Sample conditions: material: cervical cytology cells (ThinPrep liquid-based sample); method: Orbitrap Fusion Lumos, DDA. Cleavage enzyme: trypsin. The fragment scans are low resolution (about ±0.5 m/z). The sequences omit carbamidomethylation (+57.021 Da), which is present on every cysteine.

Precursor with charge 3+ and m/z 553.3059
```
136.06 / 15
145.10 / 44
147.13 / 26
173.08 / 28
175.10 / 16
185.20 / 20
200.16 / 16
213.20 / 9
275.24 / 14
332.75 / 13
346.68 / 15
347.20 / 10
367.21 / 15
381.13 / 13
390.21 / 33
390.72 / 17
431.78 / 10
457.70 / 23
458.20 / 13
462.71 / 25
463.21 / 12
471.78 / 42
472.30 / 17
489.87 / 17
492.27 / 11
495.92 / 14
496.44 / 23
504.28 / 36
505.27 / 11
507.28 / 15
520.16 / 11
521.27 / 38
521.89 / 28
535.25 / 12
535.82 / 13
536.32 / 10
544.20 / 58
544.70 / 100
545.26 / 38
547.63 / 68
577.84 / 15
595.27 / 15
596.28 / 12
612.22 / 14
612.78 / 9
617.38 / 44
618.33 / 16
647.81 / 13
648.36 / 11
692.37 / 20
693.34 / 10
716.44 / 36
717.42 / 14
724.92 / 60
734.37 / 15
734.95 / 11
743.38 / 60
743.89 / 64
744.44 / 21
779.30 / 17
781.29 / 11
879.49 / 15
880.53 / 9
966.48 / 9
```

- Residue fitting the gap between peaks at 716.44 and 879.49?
  With a residue mass of 163.06, tyrosine (Y) matches the gap of 163.05.

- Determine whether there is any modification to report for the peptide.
  Nope.

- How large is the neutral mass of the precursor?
  1656.896 Da, which is the difference m/z − 1.00728 multiplied by 3.

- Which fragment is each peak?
  y1	147.13
y2	275.24
y5	504.28
y6	617.38
y7	716.44
y8	879.49
y9	966.48
y13^2	743.89
b2	173.08
b6^2	346.68
b7^2	390.21
b8^2	471.78
b9^2	521.27
b10^2	577.84
b8-H2O^2	462.71
b12-H2O^2	647.81
a2	145.10
b6 or b13^2	692.37
b7 or y14^2	779.30
p-H2O^3	547.63
Y immonium	136.06
y5 isotope	505.27
y6 isotope	618.33
y7 isotope	717.42
y8 isotope	880.53

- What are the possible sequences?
  TAPREHSYVLSAAKK
Estimated probability: 0.99

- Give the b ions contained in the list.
  b2, b6, b7, b8, b9 and b10.